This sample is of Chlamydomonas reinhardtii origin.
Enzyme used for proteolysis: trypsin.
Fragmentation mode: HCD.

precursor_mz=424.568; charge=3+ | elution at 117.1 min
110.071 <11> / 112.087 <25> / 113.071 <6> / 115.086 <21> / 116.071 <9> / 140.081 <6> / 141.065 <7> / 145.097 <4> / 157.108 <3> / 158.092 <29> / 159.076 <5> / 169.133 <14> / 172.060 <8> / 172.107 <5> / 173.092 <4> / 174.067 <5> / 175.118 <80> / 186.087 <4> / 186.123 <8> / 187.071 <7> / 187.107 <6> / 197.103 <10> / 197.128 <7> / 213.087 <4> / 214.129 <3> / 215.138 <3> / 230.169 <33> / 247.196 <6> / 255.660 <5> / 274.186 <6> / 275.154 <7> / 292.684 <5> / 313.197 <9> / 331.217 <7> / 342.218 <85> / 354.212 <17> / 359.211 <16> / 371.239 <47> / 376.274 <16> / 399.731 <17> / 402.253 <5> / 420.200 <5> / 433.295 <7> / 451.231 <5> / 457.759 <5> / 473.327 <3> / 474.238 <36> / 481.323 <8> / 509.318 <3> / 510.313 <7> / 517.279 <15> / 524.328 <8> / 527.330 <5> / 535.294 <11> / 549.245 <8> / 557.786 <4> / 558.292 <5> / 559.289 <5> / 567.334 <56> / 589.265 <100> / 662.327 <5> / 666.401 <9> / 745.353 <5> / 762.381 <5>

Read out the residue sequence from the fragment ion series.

In neutral form, the 3+ precursor at m/z 424.568 has a mass of 1270.682 Da.

y-ion ladder, read starting at the C-terminus, from H2O plus a proton (19.018):
y1 175.118: +156.100 = R
y2 274.186: +99.068 = V
y3 371.239: +97.053 = P
Last y -> MH+ (whole peptide): 900.45 = an unread stretch

In the b series, reading runs from the N-terminus and begins at a proton (1.007):
b1 359.211: +358.204 = E with the terminal +229.16
b2 474.238: +115.027 = D
b3 589.265: +115.027 = D
b? 745.353: +156.088 = maybe R, or G + V; order not shown

Given the precursor mass, the b ion at 745.353 and the y ion at 371.239 break bonds that are 156.10 apart: R

Partial sequence: (tmt)-EDD(156.088 Da)RPVR.

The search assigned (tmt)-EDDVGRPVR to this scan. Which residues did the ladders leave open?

156.088 Da is VG, whose residues add up to 156.090.
Calculated mass 1270.683 Da; observed 1270.682 Da.

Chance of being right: 0.99
Fragment annotation: 112.087 -> imm R-NH3 | 157.108 -> y1-H2O | 158.092 -> y1-NH3 | 169.133 -> int(PV-CO) | 175.118 -> y1 | 186.123 -> y3++ | 197.128 -> int(PV) | 214.129 -> int(GR) | 230.169 -> intact tag | 255.660 -> y4-NH3++ | 274.186 -> y2 | 292.684 -> y5++ | 313.197 -> int(VGR) | 331.217 -> a1 | 342.218 -> y6++ | 354.212 -> y3-NH3 | 359.211 -> b1 | 371.239 -> y3 | 399.731 -> y7++ | 451.231 -> b6++ | 474.238 -> b2 | 510.313 -> y4-NH3 | 567.334 -> y5-NH3 | 589.265 -> b3 | 666.401 -> y6-NH3 | 745.353 -> b5